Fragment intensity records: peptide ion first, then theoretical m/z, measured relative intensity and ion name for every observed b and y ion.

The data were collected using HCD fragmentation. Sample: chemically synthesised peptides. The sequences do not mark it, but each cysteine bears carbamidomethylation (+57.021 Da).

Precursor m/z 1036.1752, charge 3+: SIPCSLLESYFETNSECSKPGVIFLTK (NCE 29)
x=1579.81 | h=11 | ion=y14
x=1465.77 | h=9 | ion=y13
x=1453.70 | h=43 | ion=y25^2
x=1405.17 | h=11 | ion=y24^2
x=1378.74 | h=13 | ion=y12
x=1325.16 | h=51 | ion=y23^2
x=1281.64 | h=18 | ion=y22^2
x=1249.70 | h=16 | ion=y11
x=1225.10 | h=45 | ion=y21^2
x=1168.56 | h=75 | ion=y20^2
x=1104.04 | h=76 | ion=y19^2
x=1060.52 | h=29 | ion=y18^2
x=978.99 | h=42 | ion=y17^2
x=905.46 | h=24 | ion=y16^2
x=874.54 | h=100 | ion=y8
x=840.93 | h=24 | ion=y15^2
x=790.41 | h=11 | ion=y14^2
x=733.39 | h=8 | ion=y13^2
x=658.32 | h=11 | ion=b6
x=625.35 | h=6 | ion=y11^2
x=621.40 | h=18 | ion=y5
x=508.31 | h=35 | ion=y4
x=458.21 | h=60 | ion=b4
x=361.24 | h=17 | ion=y3
x=248.16 | h=27 | ion=y2
x=201.12 | h=22 | ion=b2
x=147.11 | h=13 | ion=y1

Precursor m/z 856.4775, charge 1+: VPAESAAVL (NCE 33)
x=757.41 | h=6 | ion=y8
x=725.38 | h=14 | ion=b8
x=626.31 | h=100 | ion=b7
x=555.28 | h=38 | ion=b6
x=484.24 | h=23 | ion=b5
x=397.21 | h=36 | ion=b4
x=268.17 | h=21 | ion=b3
x=231.17 | h=4 | ion=y2
x=197.13 | h=25 | ion=b2

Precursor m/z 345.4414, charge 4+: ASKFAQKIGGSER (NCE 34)
x=945.51 | h=1 | ion=y9
x=874.47 | h=3 | ion=y8
x=746.42 | h=15 | ion=y7
x=618.32 | h=45 | ion=y6
x=610.84 | h=1 | ion=y11^2
x=546.79 | h=8 | ion=y10^2
x=505.24 | h=100 | ion=y5
x=473.26 | h=6 | ion=y9^2
x=448.22 | h=11 | ion=y4
x=437.74 | h=2 | ion=y8^2
x=436.57 | h=1 | ion=y12^3
x=434.24 | h=5 | ion=b4
x=407.56 | h=1 | ion=y11^3
x=391.19 | h=6 | ion=y3
x=373.71 | h=8 | ion=y7^2
x=359.20 | h=1 | ion=b11^3
x=309.66 | h=1 | ion=y6^2
x=304.16 | h=10 | ion=y2
x=292.16 | h=1 | ion=y8^3
x=287.17 | h=1 | ion=b3
x=224.61 | h=1 | ion=y4^2
x=175.12 | h=24 | ion=y1
x=159.08 | h=2 | ion=b2

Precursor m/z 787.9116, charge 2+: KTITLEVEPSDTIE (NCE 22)
x=1427.76 | h=3 | ion=b13
x=1345.67 | h=1 | ion=y12
x=1314.68 | h=30 | ion=b12
x=1232.59 | h=1 | ion=y11
x=1213.63 | h=8 | ion=b11
x=1131.54 | h=1 | ion=y10
x=1098.60 | h=3 | ion=b10
x=1018.46 | h=4 | ion=y9
x=1011.57 | h=1 | ion=b9
x=914.52 | h=47 | ion=b8
x=889.41 | h=3 | ion=y8
x=790.35 | h=20 | ion=y7
x=785.48 | h=32 | ion=b7
x=714.39 | h=21 | ion=b13^2
x=686.41 | h=12 | ion=b6
x=661.30 | h=66 | ion=y6
x=657.84 | h=100 | ion=b12^2
x=607.32 | h=9 | ion=b11^2
x=564.25 | h=1 | ion=y5
x=557.37 | h=21 | ion=b5
x=549.81 | h=1 | ion=b10^2
x=506.29 | h=1 | ion=b9^2
x=477.22 | h=3 | ion=y4
x=457.76 | h=1 | ion=b8^2
x=444.28 | h=5 | ion=b4
x=362.19 | h=7 | ion=y3
x=343.23 | h=7 | ion=b3
x=261.14 | h=41 | ion=y2
x=230.15 | h=1 | ion=b2
x=148.06 | h=13 | ion=y1

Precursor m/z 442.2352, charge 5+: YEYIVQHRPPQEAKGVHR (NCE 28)
x=706.39 | h=23 | ion=y12^2
x=639.02 | h=3 | ion=y16^3
x=637.86 | h=7 | ion=y11^2
x=596.36 | h=4 | ion=y5
x=584.66 | h=46 | ion=y15^3
x=569.26 | h=5 | ion=b4
x=559.81 | h=15 | ion=y10^2
x=546.97 | h=100 | ion=y14^3
x=513.95 | h=29 | ion=y13^3
x=511.28 | h=3 | ion=y9^2
x=471.26 | h=56 | ion=y12^3
x=468.27 | h=22 | ion=y4
x=456.18 | h=11 | ion=b3
x=425.57 | h=7 | ion=y11^3
x=411.25 | h=3 | ion=y3
x=373.54 | h=3 | ion=y10^3
x=334.20 | h=11 | ion=y6^2
x=312.18 | h=9 | ion=y2
x=298.68 | h=2 | ion=y5^2
x=293.11 | h=28 | ion=b2
x=234.64 | h=9 | ion=y4^2
x=175.12 | h=15 | ion=y1
x=156.59 | h=2 | ion=y2^2

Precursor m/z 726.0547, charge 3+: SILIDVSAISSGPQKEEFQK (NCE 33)
x=1264.62 | h=47 | ion=y11
x=1177.58 | h=20 | ion=y10
x=1090.55 | h=23 | ion=y9
x=1033.53 | h=16 | ion=y8
x=988.52 | h=33 | ion=y18^2
x=931.98 | h=44 | ion=y17^2
x=875.44 | h=50 | ion=y16^2
x=817.92 | h=20 | ion=y15^2
x=808.42 | h=11 | ion=y6
x=768.39 | h=38 | ion=y14^2
x=724.87 | h=10 | ion=y13^2
x=689.35 | h=10 | ion=y12^2
x=632.81 | h=13 | ion=y11^2
x=589.30 | h=11 | ion=y10^2
x=551.28 | h=11 | ion=y4
x=545.78 | h=8 | ion=y9^2
x=422.24 | h=13 | ion=y3
x=314.21 | h=38 | ion=b3
x=201.12 | h=100 | ion=b2
x=147.11 | h=41 | ion=y1

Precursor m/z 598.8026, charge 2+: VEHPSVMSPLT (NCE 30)
x=1077.54 | h=20 | ion=b10
x=964.46 | h=2 | ion=b9
x=867.40 | h=100 | ion=b8
x=780.37 | h=29 | ion=b7
x=649.33 | h=20 | ion=b6
x=550.26 | h=6 | ion=b5
x=539.27 | h=4 | ion=b10^2
x=482.73 | h=50 | ion=b9^2
x=463.23 | h=2 | ion=b4
x=434.21 | h=19 | ion=b8^2
x=417.23 | h=12 | ion=y4
x=390.69 | h=2 | ion=b7^2
x=366.18 | h=50 | ion=b3
x=330.20 | h=56 | ion=y3
x=233.15 | h=8 | ion=y2
x=229.12 | h=4 | ion=b2
x=120.07 | h=40 | ion=y1

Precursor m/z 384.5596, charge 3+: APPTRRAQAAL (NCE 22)
x=540.82 | h=21 | ion=y10^2
x=510.79 | h=48 | ion=b10^2
x=492.29 | h=100 | ion=y9^2
x=475.27 | h=19 | ion=b9^2
x=439.75 | h=2 | ion=b8^2
x=203.14 | h=1 | ion=y2
x=169.10 | h=7 | ion=b2
x=132.10 | h=9 | ion=y1

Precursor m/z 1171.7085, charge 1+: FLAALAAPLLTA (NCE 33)
x=981.61 | h=3 | ion=b10
x=868.53 | h=7 | ion=b9
x=755.45 | h=9 | ion=b8
x=658.39 | h=30 | ion=b7
x=587.36 | h=53 | ion=b6
x=585.36 | h=21 | ion=y6
x=516.32 | h=36 | ion=b5
x=514.32 | h=71 | ion=y5
x=403.23 | h=100 | ion=b4
x=332.20 | h=88 | ion=b3
x=304.19 | h=18 | ion=y3
x=261.16 | h=36 | ion=b2
x=191.10 | h=9 | ion=y2

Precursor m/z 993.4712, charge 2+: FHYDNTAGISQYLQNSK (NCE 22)
x=1752.80 | h=4 | ion=b15
x=1701.81 | h=38 | ion=y15
x=1638.75 | h=10 | ion=b14
x=1538.74 | h=17 | ion=y14
x=1510.70 | h=15 | ion=b13
x=1423.72 | h=18 | ion=y13
x=1397.61 | h=11 | ion=b12
x=1309.67 | h=14 | ion=y12
x=1234.55 | h=10 | ion=b11
x=1208.63 | h=26 | ion=y11
x=1137.59 | h=45 | ion=y10
x=1106.49 | h=9 | ion=b10
x=1080.57 | h=9 | ion=y9
x=1019.46 | h=69 | ion=b9
x=967.48 | h=95 | ion=y8
x=920.42 | h=34 | ion=b16^2
x=919.94 | h=29 | ion=y16^2
x=906.37 | h=12 | ion=b8
x=880.45 | h=13 | ion=y7
x=876.90 | h=4 | ion=b15^2
x=851.41 | h=13 | ion=y15^2
x=849.35 | h=34 | ion=b7
x=778.32 | h=22 | ion=b6
x=752.39 | h=23 | ion=y6
x=677.27 | h=14 | ion=b5
x=589.33 | h=23 | ion=y5
x=563.22 | h=25 | ion=b4
x=476.25 | h=27 | ion=y4
x=448.20 | h=33 | ion=b3
x=348.19 | h=28 | ion=y3
x=285.13 | h=100 | ion=b2
x=234.14 | h=12 | ion=y2
x=147.11 | h=4 | ion=y1

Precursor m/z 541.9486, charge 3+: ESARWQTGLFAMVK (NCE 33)
x=916.43 | h=16 | ion=b8
x=866.48 | h=45 | ion=y8
x=765.43 | h=66 | ion=y7
x=758.36 | h=8 | ion=b6
x=747.90 | h=19 | ion=y13^2
x=708.41 | h=28 | ion=y6
x=704.38 | h=20 | ion=y12^2
x=668.86 | h=5 | ion=y11^2
x=630.30 | h=16 | ion=b5
x=595.33 | h=100 | ion=y5
x=448.26 | h=64 | ion=y4
x=377.22 | h=30 | ion=y3
x=298.17 | h=16 | ion=y5^2
x=246.18 | h=47 | ion=y2
x=217.08 | h=7 | ion=b2
x=147.11 | h=60 | ion=y1